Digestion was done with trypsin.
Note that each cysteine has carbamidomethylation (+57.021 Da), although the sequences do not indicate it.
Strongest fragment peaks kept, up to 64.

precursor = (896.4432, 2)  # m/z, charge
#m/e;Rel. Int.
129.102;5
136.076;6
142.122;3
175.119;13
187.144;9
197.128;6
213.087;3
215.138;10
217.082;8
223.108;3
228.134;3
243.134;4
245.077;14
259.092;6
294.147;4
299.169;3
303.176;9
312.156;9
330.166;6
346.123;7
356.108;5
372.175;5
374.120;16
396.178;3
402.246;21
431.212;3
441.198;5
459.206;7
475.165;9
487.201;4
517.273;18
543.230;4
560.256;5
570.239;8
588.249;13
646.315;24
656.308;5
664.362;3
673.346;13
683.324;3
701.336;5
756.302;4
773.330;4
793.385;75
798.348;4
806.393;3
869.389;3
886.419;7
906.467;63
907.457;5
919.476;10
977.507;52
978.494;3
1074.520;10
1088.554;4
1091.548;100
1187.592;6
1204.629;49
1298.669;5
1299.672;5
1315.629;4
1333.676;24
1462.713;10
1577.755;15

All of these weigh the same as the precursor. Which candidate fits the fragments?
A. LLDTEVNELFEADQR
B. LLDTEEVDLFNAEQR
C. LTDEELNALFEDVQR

Answer: C
Matched b and y ions: 2 for A, 4 for B and 19 for C.

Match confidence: 99%
Assignments:
1091.548 → y9
793.385 → y6
906.467 → y7
977.507 → y8
1204.629 → y10
1333.676 → y11
646.315 → y5
402.246 → y3
517.273 → y4
374.120 → int(DEE)
1577.755 → y13
245.077 → int(DE)
175.119 → y1
588.249 → b5
1462.713 → y12
1074.520 → y9-NH3
215.138 → b2
187.144 → a2
303.176 → y2
312.156 → b3-H2O
475.165 → int(TDEE)
217.082 → int(TD)
570.239 → b5-H2O
886.419 → b8
346.123 → int(TDE)
459.206 → b4
259.092 → int(EE)
330.166 → b3
1187.592 → y10-NH3
197.128 → b2-H2O
441.198 → b4-H2O
372.175 → int(EEL)
560.256 → a5
701.336 → b6
356.108 → int(DEE-H2O)
487.201 → int(DEEL)
798.348 → b7-NH3
243.134 → int(EL)
683.324 → b6-H2O
228.134 → int(LN)
299.169 → int(LNA)
431.212 → a4
869.389 → b8-NH3